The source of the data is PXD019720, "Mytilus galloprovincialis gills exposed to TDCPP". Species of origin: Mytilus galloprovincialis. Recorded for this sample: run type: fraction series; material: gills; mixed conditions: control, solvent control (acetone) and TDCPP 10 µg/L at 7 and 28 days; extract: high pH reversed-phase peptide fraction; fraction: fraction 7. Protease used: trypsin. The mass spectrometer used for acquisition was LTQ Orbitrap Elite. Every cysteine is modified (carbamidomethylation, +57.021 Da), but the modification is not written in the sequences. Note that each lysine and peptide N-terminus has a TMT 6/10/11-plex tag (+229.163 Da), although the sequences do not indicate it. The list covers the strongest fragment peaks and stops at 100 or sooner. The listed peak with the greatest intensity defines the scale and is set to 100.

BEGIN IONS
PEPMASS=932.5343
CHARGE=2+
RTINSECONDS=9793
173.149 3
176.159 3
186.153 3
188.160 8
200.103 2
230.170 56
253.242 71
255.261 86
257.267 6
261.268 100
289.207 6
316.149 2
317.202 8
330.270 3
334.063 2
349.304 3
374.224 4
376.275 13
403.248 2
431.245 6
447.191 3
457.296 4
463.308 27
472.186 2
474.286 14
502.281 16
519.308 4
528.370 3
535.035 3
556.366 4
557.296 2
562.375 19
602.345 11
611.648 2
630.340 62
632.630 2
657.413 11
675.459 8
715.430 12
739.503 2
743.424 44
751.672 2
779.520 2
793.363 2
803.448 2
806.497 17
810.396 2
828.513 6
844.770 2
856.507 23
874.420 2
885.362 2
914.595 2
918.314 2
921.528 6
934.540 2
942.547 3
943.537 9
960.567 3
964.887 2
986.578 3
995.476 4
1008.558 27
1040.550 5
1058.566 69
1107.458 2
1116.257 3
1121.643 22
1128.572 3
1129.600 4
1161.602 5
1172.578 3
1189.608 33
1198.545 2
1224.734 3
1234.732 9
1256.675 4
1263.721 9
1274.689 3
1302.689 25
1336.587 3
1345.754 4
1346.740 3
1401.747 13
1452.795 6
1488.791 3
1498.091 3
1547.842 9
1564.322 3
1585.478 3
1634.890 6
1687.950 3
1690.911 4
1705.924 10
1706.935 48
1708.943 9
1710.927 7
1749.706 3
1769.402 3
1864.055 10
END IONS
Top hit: SGGAQLLSDMIVSK - 99%
Formula: C75[13C]8H144N18[15N]2O25S
Share of listed intensity explained: 53%
Bond coverage: 13 of 13
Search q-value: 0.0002
Explained peaks: 1058.566 = b9 | 630.340 = b5 | 230.170 = whole tag | 743.424 = b6 | 1189.608 = b10 | 463.308 = y2 | 1008.558 = y7 | 1302.689 = b11 | 856.507 = b7 | 1121.643 = y8 | 562.375 = y3 | 806.497 = y5 | 502.281 = b4 | 474.286 = a4 | 376.275 = y1 | 1401.747 = b12 | 715.430 = a6 | 602.345 = a5 | 1864.055 = parent | 1234.732 = y9 | 943.537 = b8 | 317.202 = b1 | 675.459 = y4 | 828.513 = a7 | 289.207 = a1 | 921.528 = y6 | 431.245 = b3 | 1040.550 = b9-18 | 374.224 = b2 | 1345.754 = y10-17 | 1488.791 = b13 | 1274.689 = a11 | 447.191 = internal-LSDM | 1172.578 = b10-17 | 316.149 = internal-LSD | 200.103 = internal-AQ | 403.248 = a3